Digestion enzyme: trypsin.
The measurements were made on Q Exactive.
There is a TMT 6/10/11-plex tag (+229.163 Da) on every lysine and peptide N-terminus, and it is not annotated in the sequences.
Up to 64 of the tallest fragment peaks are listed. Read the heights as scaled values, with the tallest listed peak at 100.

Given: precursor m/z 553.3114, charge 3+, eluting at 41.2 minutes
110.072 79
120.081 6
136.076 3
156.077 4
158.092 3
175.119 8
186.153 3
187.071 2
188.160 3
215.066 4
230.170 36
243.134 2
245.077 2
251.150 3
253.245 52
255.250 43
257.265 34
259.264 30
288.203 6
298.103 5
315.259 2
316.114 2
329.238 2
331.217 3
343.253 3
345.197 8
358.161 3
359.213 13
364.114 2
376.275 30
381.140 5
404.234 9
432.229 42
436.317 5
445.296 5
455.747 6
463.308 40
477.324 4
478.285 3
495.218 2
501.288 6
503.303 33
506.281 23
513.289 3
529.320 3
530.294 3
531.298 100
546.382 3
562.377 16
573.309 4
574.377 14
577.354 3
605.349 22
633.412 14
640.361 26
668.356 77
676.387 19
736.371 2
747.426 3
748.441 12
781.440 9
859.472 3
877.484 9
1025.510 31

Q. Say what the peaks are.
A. y1 (376.28), y2 (463.31), y3 (562.38), y4 (633.41), y5 (748.44), y6 (877.48), b1 (345.20), b2 (432.23), b3 (531.30), b4 (668.36), b5 (781.44), b6^2+ (455.75), b7 (1025.51), y2-H2O (445.30), y6-H2O (859.47), b3-H2O (513.29), a2 (404.23), a3 (503.30), a4 (640.36), internal-DA (187.07), internal-LE (243.13), internal-ED (245.08), internal-HL (251.15), internal-EDA-H2O (298.10), internal-EDA (316.11), internal-LED (358.16), internal-HLED (495.22), imm. H (110.07), tag ion (230.17)

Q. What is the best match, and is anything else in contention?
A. N(+0.98)SVHLEDAVSK
Chance of being right: 0.99
Not ruled out: none

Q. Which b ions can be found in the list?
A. b1, b2, b3, b4, b5, b6 and b7.

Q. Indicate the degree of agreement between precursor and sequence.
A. Theory gives m/z 553.3102; the error is then +2.1 ppm.

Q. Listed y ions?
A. y1, y2, y3, y4, y5 and y6.